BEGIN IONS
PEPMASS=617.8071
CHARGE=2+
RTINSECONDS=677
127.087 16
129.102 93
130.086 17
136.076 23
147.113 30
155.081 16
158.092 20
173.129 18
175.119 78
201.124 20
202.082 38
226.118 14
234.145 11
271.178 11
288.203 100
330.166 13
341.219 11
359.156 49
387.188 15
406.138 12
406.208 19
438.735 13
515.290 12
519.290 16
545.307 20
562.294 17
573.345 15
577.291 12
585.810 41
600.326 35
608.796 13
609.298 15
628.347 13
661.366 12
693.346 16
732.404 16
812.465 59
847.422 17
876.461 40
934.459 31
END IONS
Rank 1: KDDPM[Oxidation]LLSSGR (probable)
Chemical formula: C50H87N15O19S
Calculated mass: 1233.6023 Da
Precursor error: -2.2 ppm
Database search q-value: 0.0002
Taxon: Mus musculus
Precursor neutral mass: 1233.600 Da
Order not fixed by the main ion series: K1-D3, P4-L6, S8-G10
Peak labels: 175.119 -> y1, 406.208 -> y4, 519.290 -> y5, 876.461 -> y8, 438.735 -> y8^2, 359.156 -> b3, 158.092 -> y1-NH3, 812.465 -> y8-CH4SO, 226.118 -> b2-H2O, 585.810 -> prec-CH4SO^2, 609.298 -> prec-NH3^2

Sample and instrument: In terms of species, the sample is from Mus musculus. Conditions of this sample: material: bone marrow-derived macrophages; genotype: wild type; treatment: LPS plus ATP; dose: LPS 500 ng/mL, ATP 5 mM; extract: anti-ASC immunoprecipitation. Peptides were generated by digestion with trypsin. Fragmentation by HCD; spectra measured on Q Exactive HF.